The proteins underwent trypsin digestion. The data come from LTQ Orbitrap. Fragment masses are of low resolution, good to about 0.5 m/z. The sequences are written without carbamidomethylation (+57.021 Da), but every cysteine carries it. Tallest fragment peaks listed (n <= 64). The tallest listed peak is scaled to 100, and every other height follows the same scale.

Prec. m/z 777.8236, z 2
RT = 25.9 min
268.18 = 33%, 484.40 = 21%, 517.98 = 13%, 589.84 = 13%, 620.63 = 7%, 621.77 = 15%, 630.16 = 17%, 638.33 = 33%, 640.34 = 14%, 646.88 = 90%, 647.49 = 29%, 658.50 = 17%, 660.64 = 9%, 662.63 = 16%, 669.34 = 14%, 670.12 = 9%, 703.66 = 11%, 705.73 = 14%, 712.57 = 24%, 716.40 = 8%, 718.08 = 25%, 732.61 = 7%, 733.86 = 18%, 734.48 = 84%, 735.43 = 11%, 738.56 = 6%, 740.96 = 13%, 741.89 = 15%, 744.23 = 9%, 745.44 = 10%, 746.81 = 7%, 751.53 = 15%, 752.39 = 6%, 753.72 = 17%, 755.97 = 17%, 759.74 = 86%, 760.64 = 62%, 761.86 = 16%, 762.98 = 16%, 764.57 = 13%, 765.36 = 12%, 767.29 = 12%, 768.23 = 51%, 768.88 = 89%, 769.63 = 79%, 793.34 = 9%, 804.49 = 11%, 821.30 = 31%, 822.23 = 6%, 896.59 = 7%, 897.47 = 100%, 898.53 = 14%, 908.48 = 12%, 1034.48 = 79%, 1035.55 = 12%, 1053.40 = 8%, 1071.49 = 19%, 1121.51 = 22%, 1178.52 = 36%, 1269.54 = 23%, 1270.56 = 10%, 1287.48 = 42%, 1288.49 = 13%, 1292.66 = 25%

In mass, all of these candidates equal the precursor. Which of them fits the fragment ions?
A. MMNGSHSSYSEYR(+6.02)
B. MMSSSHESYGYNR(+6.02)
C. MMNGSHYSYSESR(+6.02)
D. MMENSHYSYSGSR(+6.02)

The answer is C.

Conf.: 0.99
Annotation:
268.18	y2
484.40	y4
517.98	y8^2+
589.84	y10^2+
640.34	b6-18
646.88	y11^2+
647.49	y5
712.57	y12^2+
716.40	y6-18
734.48	y6
735.43	y6 isotope
768.88	precursor-18^2+
821.30	b7
822.23	b7 isotope
897.47	y7
898.53	y7 isotope
908.48	b8
1034.48	y8
1035.55	y8 isotope
1053.40	b9-18
1071.49	b9
1121.51	y9
1178.52	y10
1269.54	b11-18
1270.56	b11-18 isotope
1287.48	b11
1288.49	b11 isotope
1292.66	y11